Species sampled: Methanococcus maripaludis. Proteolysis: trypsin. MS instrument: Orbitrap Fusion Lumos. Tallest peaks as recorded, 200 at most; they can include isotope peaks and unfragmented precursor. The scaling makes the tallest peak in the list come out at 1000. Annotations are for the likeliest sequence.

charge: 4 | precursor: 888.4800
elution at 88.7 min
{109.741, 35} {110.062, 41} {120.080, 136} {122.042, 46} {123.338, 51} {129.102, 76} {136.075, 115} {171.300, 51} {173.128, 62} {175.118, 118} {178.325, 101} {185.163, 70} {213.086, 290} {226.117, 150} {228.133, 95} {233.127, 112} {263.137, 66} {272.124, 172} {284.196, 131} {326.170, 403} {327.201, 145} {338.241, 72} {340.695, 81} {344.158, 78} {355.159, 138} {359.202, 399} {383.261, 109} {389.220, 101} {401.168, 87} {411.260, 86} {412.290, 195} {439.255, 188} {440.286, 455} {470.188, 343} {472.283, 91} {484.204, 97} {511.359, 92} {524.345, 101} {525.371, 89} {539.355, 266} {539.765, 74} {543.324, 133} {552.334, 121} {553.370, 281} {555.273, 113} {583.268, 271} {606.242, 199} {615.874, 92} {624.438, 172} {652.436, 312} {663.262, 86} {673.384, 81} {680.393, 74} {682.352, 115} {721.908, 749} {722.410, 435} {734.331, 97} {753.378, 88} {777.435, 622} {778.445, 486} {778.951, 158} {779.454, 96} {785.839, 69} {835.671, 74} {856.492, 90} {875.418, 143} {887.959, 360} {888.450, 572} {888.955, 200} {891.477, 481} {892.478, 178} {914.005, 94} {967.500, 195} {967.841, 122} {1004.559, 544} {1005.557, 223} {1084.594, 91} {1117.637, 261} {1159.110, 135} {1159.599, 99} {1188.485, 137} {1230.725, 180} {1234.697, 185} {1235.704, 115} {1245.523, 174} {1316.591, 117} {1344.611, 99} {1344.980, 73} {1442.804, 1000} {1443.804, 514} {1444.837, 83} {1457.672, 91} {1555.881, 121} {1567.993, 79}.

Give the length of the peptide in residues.
Residue count: 33.

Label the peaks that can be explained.
175.118 -> y1 +R, 359.202 -> y3 +PS, 472.283 -> y4 +I, 543.324 -> y5 +A, 340.695 -> y6^2+ +H, 777.435 -> y7 +P, 389.220 -> y7^2+, 891.477 -> y8 +N, 1004.559 -> y9 +I, 1117.637 -> y10 +I, 1230.725 -> y11 +L, 615.874 -> y11^2+, 673.384 -> y12^2+ +D, 1442.804 -> y13 +P, 721.908 -> y13^2+, 1555.881 -> y14 +I, 856.492 -> y16^2+ +GV, 914.005 -> y17^2+ +D, 1159.110 -> y21^2+, 327.201 -> b4, 440.286 -> b5 +L, 553.370 -> b6 +I, 652.436 -> b7 +V, 1234.697 -> b12, 228.133 -> y4-NH3^2+, 129.102 -> a2, 412.290 -> a5, 525.371 -> a6, 624.438 -> a7, 213.086 -> internal PD, 226.117 -> internal PQ, 272.124 -> internal DGV, 284.196 -> internal IGL, 326.170 -> internal DLP, 355.159 -> internal PQE, 383.261 -> internal VIGL, 401.168 -> internal EDGV, 439.255 -> internal IPDL, 470.188 -> internal PQED, 552.334 -> internal PDLII, 583.268 -> internal PQEDL, 606.242 -> internal PYTED, 663.262 -> internal PYTEDG, 136.075 -> imm. Y, 722.410 -> y13^2+ isotope, 892.478 -> y8 isotope, 1005.557 -> y9 isotope, 1235.704 -> b12 isotope, 1443.804 -> y13 isotope

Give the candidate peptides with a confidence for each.
GVIGLIVPQEDLPYTEDGVIPDLIINPHAIPSR (99%)

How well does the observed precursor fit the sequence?
Theoretical m/z = 888.4843, thus error = -4.9 ppm.